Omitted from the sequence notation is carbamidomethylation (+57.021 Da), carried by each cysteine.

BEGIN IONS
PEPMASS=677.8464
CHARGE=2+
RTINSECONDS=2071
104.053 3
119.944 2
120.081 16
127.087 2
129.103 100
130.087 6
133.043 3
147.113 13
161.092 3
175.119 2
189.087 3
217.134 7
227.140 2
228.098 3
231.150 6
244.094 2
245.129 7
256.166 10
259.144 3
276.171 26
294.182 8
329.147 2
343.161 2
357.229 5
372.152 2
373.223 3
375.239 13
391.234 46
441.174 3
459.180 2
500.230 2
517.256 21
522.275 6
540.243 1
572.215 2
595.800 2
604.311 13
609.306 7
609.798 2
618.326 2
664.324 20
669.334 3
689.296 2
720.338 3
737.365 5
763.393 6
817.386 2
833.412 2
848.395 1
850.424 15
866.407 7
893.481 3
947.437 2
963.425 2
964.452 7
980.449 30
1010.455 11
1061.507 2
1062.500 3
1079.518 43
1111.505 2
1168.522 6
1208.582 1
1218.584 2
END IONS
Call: FKVNEQSMPFK [99%]
Modified residues: none
Chemical formula: C62H95N15O17S
Calculated monoisotopic mass: 1353.6751 Da
Mass error: +2.3 ppm
Explained intensity: 75%
Bonds covered: 10 of 10
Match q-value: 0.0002
From protein: Myophilin-like (LOC116290245, A0A6P8HDH6)
Precursor neutral mass: 1353.678 Da
Residues whose order the peaks leave open: none
Peak annotations: 104.053 -> imm. M; 120.081 -> imm. F; 129.103 -> y1-H2O+; 130.087 -> y1-NH3+; 147.113 -> y1+; 217.134 -> int(PF-CO); 244.094 -> int(NE); 245.129 -> int(PF); 259.144 -> b2-NH3+; 276.171 -> b2+; 294.182 -> y2+; 343.161 -> int(VNE); 357.229 -> b3-H2O+; 372.152 -> int(NEQ); 373.223 -> y3-H2O+; 375.239 -> b3+; 391.234 -> y3+; 459.180 -> int(NEQS); 522.275 -> y4+; 595.800 -> y10-NH3++; 604.311 -> y10++; 609.306 -> y5+; 618.326 -> b5+; 669.334 -> prec-NH3++; 720.338 -> y6-NH3+; 737.365 -> y6+; 833.412 -> b7+; 848.395 -> y7-H2O+; 866.407 -> y7+; 947.437 -> b8-NH3+; 963.425 -> y8-NH3+; 964.452 -> b8+; 980.449 -> y8+; 1061.507 -> b9+; 1062.500 -> y9-NH3+; 1079.518 -> y9+; 1208.582 -> b10+

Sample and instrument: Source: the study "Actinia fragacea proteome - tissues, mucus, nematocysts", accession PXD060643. Sample species: Actinia fragacea. Proteome survey of the sea anemone Actinia fragacea, comparing the venomous nematocyst extract with four tissues (acrorhagi, tentacles, mesenteric filaments, column) and mucus secretion. Nematocysts were isolated from pooled tentacles of specimen batches, and tissues and mucus were dissected from three specimens, to catalogue toxins, antimicrobial peptides and other bioactive proteins. Conditions of this sample: extract: SDT buffer protein extract, trypsin digest. Protein digestion was performed with trypsin. The fragmentation method was HCD, and the measurements were made on Q Exactive HF.